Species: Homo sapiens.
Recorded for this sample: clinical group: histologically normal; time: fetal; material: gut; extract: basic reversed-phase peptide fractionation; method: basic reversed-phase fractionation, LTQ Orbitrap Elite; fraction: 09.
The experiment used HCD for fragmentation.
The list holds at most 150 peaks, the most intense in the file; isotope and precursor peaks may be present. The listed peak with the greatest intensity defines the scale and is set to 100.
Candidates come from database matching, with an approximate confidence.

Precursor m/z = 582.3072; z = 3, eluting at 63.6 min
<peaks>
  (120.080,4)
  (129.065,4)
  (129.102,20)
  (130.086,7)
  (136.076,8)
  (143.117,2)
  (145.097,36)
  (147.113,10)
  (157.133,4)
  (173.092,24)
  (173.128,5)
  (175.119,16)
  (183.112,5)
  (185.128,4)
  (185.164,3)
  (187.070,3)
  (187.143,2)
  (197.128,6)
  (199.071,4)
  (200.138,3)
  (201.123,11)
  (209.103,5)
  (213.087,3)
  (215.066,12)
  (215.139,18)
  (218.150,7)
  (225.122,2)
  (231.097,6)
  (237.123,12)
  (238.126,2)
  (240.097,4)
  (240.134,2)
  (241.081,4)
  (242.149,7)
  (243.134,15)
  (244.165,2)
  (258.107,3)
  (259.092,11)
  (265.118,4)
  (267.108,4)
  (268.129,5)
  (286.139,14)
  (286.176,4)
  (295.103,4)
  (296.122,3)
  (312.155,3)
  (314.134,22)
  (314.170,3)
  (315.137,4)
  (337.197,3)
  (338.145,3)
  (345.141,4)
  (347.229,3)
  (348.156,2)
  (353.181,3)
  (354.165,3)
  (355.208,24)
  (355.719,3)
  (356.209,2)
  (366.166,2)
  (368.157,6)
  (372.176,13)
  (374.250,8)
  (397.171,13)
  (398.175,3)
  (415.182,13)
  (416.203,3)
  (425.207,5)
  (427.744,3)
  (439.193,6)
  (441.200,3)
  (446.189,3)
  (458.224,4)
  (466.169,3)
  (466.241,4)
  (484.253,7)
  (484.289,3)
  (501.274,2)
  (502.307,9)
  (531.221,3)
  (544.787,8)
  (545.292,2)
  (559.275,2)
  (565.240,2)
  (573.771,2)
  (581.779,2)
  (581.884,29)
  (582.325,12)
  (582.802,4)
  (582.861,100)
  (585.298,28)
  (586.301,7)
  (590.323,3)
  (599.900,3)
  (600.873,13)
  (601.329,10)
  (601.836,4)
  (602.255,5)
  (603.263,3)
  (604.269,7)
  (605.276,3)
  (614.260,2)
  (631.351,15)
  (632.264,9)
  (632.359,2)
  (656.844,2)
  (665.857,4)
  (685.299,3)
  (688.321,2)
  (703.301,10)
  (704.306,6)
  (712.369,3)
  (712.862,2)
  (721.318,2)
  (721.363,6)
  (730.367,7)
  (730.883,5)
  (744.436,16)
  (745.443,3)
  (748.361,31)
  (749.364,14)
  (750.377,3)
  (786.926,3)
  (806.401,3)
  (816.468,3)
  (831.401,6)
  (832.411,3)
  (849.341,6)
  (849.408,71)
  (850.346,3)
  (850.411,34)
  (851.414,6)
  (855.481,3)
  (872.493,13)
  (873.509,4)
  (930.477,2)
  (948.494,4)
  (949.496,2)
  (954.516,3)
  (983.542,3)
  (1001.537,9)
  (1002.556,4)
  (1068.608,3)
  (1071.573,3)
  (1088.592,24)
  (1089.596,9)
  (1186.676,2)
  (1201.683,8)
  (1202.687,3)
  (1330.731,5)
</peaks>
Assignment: TALEELSEQLEQAKR [very high]
PTMs: none
Theoretical neutral mass: 1743.9003 Da
Precursor error: -0.3 ppm
Explained intensity: 20%
Backbone bonds with an ion: 12 of 14
Protein: Myosin-10 (MYH10, P35580)
Explained peaks:
145.097 a2
173.092 b2
175.119 y1
286.176 b3
314.170 internal ALE
345.141 internal SEQ
354.165 internal LEE-H2O
372.176 internal LEE
374.250 y3
427.744 y7-H2O^2
458.224 internal LSEQ
501.274 y8^2
502.307 y4
544.787 y9^2
545.292 y9^2+i
601.329 y10^2
601.836 y10^2+i
631.351 y5
632.359 y5+i
656.844 y11-H2O^2
665.857 y11^2
721.363 y12-H2O^2
730.367 y12^2
744.436 y6
745.443 y6+i
872.493 y7
1001.537 y8